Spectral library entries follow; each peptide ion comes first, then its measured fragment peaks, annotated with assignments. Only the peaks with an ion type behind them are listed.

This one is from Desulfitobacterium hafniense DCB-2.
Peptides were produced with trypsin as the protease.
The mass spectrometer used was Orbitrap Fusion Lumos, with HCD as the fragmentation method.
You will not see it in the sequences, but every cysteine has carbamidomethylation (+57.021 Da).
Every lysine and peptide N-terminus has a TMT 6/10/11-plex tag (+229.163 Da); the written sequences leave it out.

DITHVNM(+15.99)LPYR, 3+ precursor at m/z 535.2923
110.073 = 74 [H immonium]
158.094 = 4 [y1-NH3]
175.121 = 20 [y1]
233.132 = 7 [int(PY-CO)]
261.127 = 5 [int(PY)]
321.160 = 6 [y2-NH3]
339.697 = 12 [b4-H2O^2]
345.202 = 24 [b1]
348.702 = 43 [b4^2]
398.237 = 7 [b5^2]
418.214 = 25 [y3-NH3]
430.292 = 10 [a2]
435.241 = 33 [y3]
455.259 = 19 [b6^2]
458.287 = 30 [b2]
528.778 = 7 [b7^2]
531.341 = 8 [a3]
541.326 = 27 [b3-H2O]
548.326 = 15 [y4]
559.336 = 100 [b3]
631.364 = 18 [y5-CH4SO]
668.402 = 9 [a4]
696.397 = 20 [b4]
745.408 = 53 [y6-CH4SO]
809.407 = 10 [y6]
844.477 = 20 [y7-CH4SO]
Match probability: 99%